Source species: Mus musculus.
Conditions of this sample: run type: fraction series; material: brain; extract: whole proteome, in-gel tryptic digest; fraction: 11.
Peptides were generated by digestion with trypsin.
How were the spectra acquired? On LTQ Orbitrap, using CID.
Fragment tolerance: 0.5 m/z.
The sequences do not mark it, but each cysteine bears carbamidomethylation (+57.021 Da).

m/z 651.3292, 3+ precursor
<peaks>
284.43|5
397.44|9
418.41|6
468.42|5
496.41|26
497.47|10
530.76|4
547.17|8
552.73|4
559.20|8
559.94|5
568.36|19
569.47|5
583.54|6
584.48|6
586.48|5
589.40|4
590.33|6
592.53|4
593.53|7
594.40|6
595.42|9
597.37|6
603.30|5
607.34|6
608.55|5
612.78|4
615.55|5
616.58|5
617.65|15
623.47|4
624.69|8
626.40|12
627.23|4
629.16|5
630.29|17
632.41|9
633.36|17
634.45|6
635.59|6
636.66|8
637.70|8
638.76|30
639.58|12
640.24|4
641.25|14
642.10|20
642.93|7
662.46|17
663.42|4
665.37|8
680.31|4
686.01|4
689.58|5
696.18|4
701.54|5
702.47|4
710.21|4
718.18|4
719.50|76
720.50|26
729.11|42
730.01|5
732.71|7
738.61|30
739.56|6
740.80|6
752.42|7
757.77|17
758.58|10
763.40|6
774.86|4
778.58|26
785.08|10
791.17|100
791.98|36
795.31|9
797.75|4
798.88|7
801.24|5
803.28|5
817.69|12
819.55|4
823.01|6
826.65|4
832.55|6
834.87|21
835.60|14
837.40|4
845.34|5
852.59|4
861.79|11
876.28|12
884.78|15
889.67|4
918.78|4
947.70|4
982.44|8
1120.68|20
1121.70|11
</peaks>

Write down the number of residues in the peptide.
Residue count: 18.

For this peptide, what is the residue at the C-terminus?
Residue: arginine (R).

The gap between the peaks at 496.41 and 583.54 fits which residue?
The step is 87.13; serine (S) has residue mass 87.03 and matches it.

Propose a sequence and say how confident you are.
ALVLVSAYTSDLGDENER
Certainty: 99%

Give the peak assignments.
284.43	b3
397.44	b4
418.41	y3
496.41	b5
497.47	b5+i
568.36	y10^2
583.54	b6
617.65	b12^2
662.46	y5
663.42	y5+i
719.50	y6
720.50	y6+i
729.11	y13^2
778.58	y14^2
817.69	b8
832.55	y7
834.87	y15^2
884.78	y16^2
918.78	b9
947.70	y8
1120.68	b11
1121.70	b11+i

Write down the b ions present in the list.
b3, b4, b5, b6, b8, b9, b11 and b12.

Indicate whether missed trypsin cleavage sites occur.
No missed cleavages.

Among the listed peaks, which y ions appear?
y3, y5, y6, y7, y8, y10, y13, y14, y15 and y16.

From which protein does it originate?
Serine hydrolase RBBP9 (Rbbp9, O88851), residues 92 to 109.